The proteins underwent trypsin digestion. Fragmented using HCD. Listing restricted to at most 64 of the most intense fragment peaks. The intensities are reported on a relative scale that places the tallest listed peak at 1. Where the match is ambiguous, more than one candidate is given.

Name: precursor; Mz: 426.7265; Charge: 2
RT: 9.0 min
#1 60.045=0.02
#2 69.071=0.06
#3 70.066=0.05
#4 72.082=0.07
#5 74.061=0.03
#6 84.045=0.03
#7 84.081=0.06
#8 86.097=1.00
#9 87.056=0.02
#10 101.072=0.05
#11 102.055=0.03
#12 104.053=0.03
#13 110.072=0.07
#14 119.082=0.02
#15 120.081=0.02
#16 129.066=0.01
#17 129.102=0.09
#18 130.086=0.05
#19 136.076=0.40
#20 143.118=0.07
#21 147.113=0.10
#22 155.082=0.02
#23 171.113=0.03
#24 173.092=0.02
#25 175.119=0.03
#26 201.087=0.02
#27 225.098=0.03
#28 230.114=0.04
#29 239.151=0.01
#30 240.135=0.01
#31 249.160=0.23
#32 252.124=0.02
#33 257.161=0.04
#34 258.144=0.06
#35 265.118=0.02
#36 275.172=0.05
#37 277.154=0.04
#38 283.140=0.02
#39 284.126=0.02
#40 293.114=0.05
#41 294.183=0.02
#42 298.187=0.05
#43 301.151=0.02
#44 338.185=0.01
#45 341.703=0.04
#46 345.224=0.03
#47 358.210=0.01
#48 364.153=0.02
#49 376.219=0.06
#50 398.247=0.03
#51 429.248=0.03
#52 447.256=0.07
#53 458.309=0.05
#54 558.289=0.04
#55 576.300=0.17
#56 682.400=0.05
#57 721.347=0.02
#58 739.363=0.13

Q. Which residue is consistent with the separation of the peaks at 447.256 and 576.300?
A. The gap equals 129.044 and corresponds to glutamate (E), which has a residue mass of 129.043.

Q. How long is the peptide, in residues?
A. 7 residues in total.

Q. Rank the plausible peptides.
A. IYEATQK (prob. 0.99)

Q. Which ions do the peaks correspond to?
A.
imm T: 74.061
imm E-H2O: 84.045
imm K-NH3: 84.081
imm L/I: 86.097
imm Q: 101.072
imm E: 102.055
y1-H2O: 129.102
y1-NH3: 130.086
imm Y: 136.076
y1: 147.113
int. AT-H2O: 155.082
int. AT: 173.092
int. EA: 201.087
int. TQ: 230.114
a2: 249.160
y2-H2O: 257.161
y2-NH3: 258.144
int. YE-CO: 265.118
y2: 275.172
b2: 277.154
int. ATQ-H2O: 283.140
int. YE: 293.114
int. ATQ: 301.151
y3-H2O: 358.210
int. YEA: 364.153
y3: 376.219
y4-H2O: 429.248
y4: 447.256
y5-H2O: 558.289
y5: 576.300
y6-H2O: 721.347
y6: 739.363

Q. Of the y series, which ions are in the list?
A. y1, y2, y3, y4, y5 and y6.